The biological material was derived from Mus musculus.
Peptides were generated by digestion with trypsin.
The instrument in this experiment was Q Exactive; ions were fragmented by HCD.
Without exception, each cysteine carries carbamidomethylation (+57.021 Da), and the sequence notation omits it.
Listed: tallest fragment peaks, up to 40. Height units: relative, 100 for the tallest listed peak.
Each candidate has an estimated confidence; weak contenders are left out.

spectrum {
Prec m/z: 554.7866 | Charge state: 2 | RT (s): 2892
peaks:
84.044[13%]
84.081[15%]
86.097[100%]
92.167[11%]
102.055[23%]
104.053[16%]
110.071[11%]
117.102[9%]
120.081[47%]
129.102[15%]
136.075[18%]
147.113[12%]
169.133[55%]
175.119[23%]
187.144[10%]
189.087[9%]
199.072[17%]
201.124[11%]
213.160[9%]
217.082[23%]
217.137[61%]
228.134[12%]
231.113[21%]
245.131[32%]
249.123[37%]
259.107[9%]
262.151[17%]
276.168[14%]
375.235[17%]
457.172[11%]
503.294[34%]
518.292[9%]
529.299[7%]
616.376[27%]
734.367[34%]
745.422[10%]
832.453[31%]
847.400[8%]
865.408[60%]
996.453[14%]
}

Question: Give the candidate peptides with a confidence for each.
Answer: EFSEIQLSR (0.99)

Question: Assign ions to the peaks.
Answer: immonium E-H2O at 84.044 | immonium L/I at 86.097 | a1 at 102.055 | immonium F at 120.081 | y1 at 175.119 | internal SE-CO at 189.087 | internal SE-H2O at 199.072 | internal LS at 201.124 | internal SE at 217.082 | a2 at 249.123 | b2-H2O at 259.107 | y2 at 262.151 | y3 at 375.235 | y4 at 503.294 | y5 at 616.376 | y6 at 745.422 | y7 at 832.453

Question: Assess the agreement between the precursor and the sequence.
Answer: The mass error is +2.4 ppm, as the calculated m/z is 554.7853.

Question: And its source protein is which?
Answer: Monofunctional C1-tetrahydrofolate synthase, mitochondrial (Mthfd1l, Q3V3R1), residues 530 to 538.